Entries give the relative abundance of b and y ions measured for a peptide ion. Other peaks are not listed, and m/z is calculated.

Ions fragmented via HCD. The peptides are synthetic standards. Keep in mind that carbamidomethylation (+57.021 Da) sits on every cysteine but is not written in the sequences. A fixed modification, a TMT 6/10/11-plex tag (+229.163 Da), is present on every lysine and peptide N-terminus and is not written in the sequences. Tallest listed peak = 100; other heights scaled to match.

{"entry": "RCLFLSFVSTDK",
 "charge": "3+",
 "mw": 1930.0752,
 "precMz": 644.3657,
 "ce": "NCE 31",
 "ms2": [[273.655,2,"b2(2+)"],[340.195,3,"y4(2+)"],[376.276,36,"y1"],[389.729,5,"y5(2+)"],[403.731,7,"b4(2+)"],[460.273,17,"b5(2+)"],[491.303,24,"y2"],[503.789,28,"b6(2+)"],[563.321,18,"y8(2+)"],[577.323,51,"b7(2+)"],[592.350,32,"y3"],[626.857,47,"b8(2+)"],[659.386,3,"b3"],[670.373,19,"b9(2+)"],[679.382,100,"y4"],[720.897,3,"b10(2+)"],[778.451,36,"y5"],[806.454,6,"b4"],[919.539,5,"b5"],[925.519,9,"y6"],[1006.571,8,"b6"],[1012.551,8,"y7"],[1125.635,6,"y8"],[1153.639,13,"b7"],[1252.707,3,"b8"]]}

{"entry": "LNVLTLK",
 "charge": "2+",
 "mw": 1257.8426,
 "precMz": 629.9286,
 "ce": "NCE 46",
 "ms2": [[343.254,49,"b1"],[376.276,45,"y1"],[457.297,100,"b2"],[489.360,24,"y2"],[556.366,47,"b3"],[590.407,28,"y3"],[669.450,27,"b4"],[703.492,16,"y4"],[770.497,13,"b5"],[802.560,4,"y5"],[883.581,2,"b6"],[916.603,4,"y6"]]}

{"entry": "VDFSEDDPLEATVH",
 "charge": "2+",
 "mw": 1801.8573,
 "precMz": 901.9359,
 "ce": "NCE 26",
 "ms2": [[156.077,100,"y1"],[255.145,30,"y2"],[329.239,7,"b1"],[356.193,18,"y3"],[427.230,17,"y4"],[444.266,15,"b2"],[556.273,7,"y5"],[591.334,5,"b3"],[678.366,3,"b4"],[766.409,42,"y7"],[807.409,6,"b5"],[881.436,7,"y8"],[922.436,17,"b6"],[996.463,1,"y9"],[1037.463,79,"b7"],[1134.515,2,"b8"],[1212.538,1,"y11"],[1247.599,14,"b9"],[1359.606,4,"y12"],[1376.642,13,"b10"],[1447.679,9,"b11"],[1474.633,2,"y13"],[1548.727,11,"b12"],[1647.795,15,"b13"]]}